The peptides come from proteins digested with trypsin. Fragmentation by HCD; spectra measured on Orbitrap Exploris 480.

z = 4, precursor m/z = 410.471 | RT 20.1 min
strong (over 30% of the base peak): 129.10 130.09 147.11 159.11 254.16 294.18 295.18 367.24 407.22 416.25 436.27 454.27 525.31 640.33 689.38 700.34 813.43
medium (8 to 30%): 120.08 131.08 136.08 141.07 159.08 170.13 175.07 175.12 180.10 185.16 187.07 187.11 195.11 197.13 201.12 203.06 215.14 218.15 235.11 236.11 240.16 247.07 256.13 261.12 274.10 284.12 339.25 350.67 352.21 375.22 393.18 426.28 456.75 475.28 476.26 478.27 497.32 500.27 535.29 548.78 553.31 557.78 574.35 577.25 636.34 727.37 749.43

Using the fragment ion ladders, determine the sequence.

The 4+ precursor at m/z 410.471 corresponds to a neutral mass of 1637.855 Da.

y ions read from the C-terminal end; the starting point is water plus a proton (19.018):
y1 147.11: +128.09 = K
y2 218.15: +71.04 = A
y4 416.25: +198.10 = possibly P + T (order not shown)
y5 553.31: +137.06 = H
y6 700.34: +147.03 = M(+15.99)
y7 813.43: +113.09 = L/I
Delta (MH+ - last y): 825.43 = residues not identified by this step

b series, N-terminal end first, starting from the mass of a proton (1.007):
b2 254.16: +253.15 = possibly P + R (order not shown)
b3 367.24: +113.08 = L/I
b4 454.27: +87.03 = S
b5 525.31: +71.04 = A
b6 640.33: +115.02 = D
b7 727.37: +87.04 = S

The complement of y 813.43 lies 99.07 from b 727.37: V

Combined: <gap 253.15>LSADSVLM[+15.9949]H<gap 198.10>AK. These steps give only the mass of each gap. L is written for L/I.

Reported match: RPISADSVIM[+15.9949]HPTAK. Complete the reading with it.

Gap 253.15 -> RP (253.154)
Gap 198.10 -> PT (198.100)
Its calculated mass is 1637.856 Da, and the precursor gives 1637.855.

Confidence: near certain, 99%
Ions assigned: 147.11 y1, 407.22 y7^2, 416.25 y4, 367.24 b3, 454.27 b4, 436.27 b4-18, 254.16 b2, 129.10 y1-18, 159.11 internal SV-28, 525.31 b5, 640.33 b6, 813.43 y7, 130.09 y1-17, 700.34 y6, 159.08 internal SA, 553.31 y5, 535.29 y5-18, 131.08 internal SA-28, 375.22 y7-64^2, 175.12 b3-18^2, 456.75 y8^2, 749.43 y7-64, 187.11 internal SV, 500.27 y9^2, 727.37 b7, 175.07 internal DS-28, 557.78 y10^2, 636.34 y6-64, 497.32 a5, 350.67 y6^2, 141.07 internal SA-18, 218.15 y2, 187.07 internal AD, 339.25 a3, 201.12 y2-17, 203.06 internal DS, 548.78 y10-18^2, 274.10 internal SAD, 426.28 a4, 261.12 internal IM[+15.9949]